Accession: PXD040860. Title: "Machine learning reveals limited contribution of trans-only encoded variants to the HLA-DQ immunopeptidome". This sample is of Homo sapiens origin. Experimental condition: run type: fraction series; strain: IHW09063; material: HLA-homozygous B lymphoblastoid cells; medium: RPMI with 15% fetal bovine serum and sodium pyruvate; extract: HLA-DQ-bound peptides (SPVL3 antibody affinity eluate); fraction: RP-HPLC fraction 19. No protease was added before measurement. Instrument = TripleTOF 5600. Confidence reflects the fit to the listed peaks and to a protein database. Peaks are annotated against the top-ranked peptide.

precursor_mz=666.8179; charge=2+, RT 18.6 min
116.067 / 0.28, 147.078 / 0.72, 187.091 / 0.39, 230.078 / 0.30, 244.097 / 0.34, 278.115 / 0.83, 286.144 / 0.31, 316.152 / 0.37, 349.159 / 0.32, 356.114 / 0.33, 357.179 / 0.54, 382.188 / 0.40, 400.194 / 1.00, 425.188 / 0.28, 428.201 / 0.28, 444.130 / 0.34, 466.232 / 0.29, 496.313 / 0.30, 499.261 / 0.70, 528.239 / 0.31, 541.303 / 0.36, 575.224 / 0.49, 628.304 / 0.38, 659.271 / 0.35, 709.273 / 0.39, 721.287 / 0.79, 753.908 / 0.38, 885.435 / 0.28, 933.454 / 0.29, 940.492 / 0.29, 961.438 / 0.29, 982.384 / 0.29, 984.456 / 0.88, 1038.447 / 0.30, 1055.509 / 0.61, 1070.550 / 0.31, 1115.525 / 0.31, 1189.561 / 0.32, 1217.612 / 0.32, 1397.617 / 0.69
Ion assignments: 147.078 -> y1, 278.115 -> y2, 286.144 -> b3, 349.159 -> y3, 357.179 -> b4, 428.201 -> b5, 499.261 -> b6, 575.224 -> y5-H2O, 721.287 -> y6, 984.456 -> b10, 1038.447 -> b11-NH3, 1055.509 -> b11
Leading candidate: AVDAAAIQDEAMQ (99%)
Error: +13.9 ppm | Share of listed intensity explained: 40% | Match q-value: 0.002 | Protein's organism: Homo sapiens | Measured neutral mass: 1331.621 Da